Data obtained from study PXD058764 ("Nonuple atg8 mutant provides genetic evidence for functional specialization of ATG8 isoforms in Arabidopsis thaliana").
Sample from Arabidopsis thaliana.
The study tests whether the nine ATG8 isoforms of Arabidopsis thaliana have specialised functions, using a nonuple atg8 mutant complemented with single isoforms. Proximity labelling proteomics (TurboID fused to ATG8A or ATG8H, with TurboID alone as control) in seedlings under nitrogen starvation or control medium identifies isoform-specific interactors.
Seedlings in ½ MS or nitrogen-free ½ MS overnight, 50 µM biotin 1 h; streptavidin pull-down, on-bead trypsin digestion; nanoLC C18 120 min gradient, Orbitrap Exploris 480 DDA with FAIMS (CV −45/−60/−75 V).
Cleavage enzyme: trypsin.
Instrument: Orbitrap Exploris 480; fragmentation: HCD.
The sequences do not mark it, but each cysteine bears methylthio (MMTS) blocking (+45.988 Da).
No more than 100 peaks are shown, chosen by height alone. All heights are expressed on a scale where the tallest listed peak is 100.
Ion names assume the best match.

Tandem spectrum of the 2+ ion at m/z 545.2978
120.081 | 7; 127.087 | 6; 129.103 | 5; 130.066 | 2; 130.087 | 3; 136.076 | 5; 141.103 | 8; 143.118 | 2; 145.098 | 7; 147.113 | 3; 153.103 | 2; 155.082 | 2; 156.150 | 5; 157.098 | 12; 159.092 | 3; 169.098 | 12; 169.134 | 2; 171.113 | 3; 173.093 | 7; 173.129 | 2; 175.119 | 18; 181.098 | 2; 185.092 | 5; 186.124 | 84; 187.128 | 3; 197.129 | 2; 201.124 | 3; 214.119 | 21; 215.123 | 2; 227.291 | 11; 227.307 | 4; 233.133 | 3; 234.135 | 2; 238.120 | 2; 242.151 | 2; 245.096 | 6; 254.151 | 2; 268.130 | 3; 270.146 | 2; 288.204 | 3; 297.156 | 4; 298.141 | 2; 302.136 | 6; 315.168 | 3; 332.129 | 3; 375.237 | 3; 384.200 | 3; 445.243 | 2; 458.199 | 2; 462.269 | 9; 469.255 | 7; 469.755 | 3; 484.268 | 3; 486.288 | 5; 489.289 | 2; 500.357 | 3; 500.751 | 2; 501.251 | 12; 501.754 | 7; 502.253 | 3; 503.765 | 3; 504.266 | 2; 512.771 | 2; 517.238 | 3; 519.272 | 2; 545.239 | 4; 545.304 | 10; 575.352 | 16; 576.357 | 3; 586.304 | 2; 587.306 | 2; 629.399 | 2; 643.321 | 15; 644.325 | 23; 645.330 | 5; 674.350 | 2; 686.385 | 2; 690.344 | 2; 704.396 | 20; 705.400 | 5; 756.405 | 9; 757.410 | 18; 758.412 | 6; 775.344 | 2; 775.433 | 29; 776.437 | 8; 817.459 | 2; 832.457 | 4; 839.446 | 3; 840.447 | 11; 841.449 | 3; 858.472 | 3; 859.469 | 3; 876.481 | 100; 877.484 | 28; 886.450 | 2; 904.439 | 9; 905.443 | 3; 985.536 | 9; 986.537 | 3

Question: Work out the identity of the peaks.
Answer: y8+ 876.481; a2+ 186.124; y7+ 775.433; y8+ M+1 877.484; b2+ 214.119; y6+ 704.396; y1+ 175.119; y5+ 575.352; parent++ 545.304; y4+ 462.269; y7+ M+1 776.437; int. TA 173.093; int. TA-CO 145.098; int. TAE 302.136; y6+ M+1 705.400; b3-H2O+ 297.156; b3+ 315.168; y8-H2O+ 858.472; y2+ 288.204; y3+ 375.237; a2+ M+1 187.128; y5+ M+1 576.357; int. VT 201.124; y8-H2O+ M+1 859.469; int. TA-H2O 155.082; int. VT-CO 173.129; y6-H2O+ 686.385; y4-NH3+ 445.243; b3-NH3+ 298.141; b2+ M+1 215.123

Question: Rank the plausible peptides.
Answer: NVTAEISSLR
Estimated confidence: secure
Close rivals: none

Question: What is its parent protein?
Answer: Putative WEB family protein At1g65010, chloroplastic (At1g65010, F4I8B9), residues 627 to 636; the same sequence is also encoded elsewhere (other genes: 4).

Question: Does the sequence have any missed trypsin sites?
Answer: No site was missed.

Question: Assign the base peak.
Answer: m/z 876.481, ion y8+, the last 8 residues (TAEISSLR), charge 1+.

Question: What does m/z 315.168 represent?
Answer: The ion at m/z 315.168 is b3+, corresponding to the first 3 residues (NVT), charge 1+.